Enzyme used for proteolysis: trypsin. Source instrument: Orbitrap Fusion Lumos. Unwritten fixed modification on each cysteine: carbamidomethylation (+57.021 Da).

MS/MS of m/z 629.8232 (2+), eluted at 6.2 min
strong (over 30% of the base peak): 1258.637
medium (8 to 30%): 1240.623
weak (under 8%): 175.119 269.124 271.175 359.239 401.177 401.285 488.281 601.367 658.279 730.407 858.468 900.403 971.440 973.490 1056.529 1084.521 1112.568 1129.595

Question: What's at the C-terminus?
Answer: R, that is, arginine.

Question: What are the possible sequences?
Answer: ERDQELEALR (high)

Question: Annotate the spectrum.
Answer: 1258.637 parent; 1129.595 y9; 175.119 y1; 900.403 b7; 973.490 y8; 359.239 y3; 971.440 b8; 601.367 y5; 858.468 y7; 1084.521 b9; 1056.529 a9; 730.407 y6; 271.175 y2-17; 488.281 y4; 658.279 b5; 401.177 b3; 1112.568 y9-17; 269.124 b2-17

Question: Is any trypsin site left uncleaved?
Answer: Yes, 1: after R2.

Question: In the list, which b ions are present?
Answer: b3, b5, b7, b8 and b9.

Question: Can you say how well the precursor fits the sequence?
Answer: The error is +0.4 ppm, given a calculated m/z of 629.8229.

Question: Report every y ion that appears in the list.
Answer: y1, y3, y4, y5, y6, y7, y8 and y9.